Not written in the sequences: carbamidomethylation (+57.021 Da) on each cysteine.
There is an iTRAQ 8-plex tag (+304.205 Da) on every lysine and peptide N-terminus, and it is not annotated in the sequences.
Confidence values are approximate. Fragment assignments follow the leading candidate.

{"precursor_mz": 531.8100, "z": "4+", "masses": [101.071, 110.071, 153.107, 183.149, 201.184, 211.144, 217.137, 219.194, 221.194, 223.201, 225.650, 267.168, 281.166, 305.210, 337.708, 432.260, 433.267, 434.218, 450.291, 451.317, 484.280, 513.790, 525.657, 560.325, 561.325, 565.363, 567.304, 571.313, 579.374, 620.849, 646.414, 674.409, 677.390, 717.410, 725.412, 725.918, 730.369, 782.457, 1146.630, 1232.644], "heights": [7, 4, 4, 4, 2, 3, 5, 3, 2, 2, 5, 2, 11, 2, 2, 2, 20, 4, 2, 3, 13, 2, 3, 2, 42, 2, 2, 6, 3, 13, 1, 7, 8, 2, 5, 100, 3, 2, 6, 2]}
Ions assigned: 725.918: y10++ | 561.325: b2+ | 433.267: b1+ | 620.849: y8++ | 484.280: y10+++ | 677.390: y9++ | 674.409: b3+ | 101.071: immonium Q | 571.313: y7++ | 183.149: int. IP-CO | 451.317: y1+ | 211.144: int. IP | 305.210: tag ion | 717.410: y10-NH3++ | 782.457: y11++ | 646.414: a3+
Sequence: QQIPLVNDRFSAK, highly likely, 90%
Modifications: only the fixed ones | Elemental formula: C81[13C]14H158N26[15N]2O26 | Monoisotopic mass: 2123.2312 Da | Share of listed intensity explained: 75% | Bonds covered: 7 of 12 | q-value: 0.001 | Neutral mass: 2123.211 Da

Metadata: Species sampled: Phaeodactylum tricornutum. The sample: material: cells. Proteins were cut into peptides with trypsin. Data acquired on LTQ Orbitrap Velos.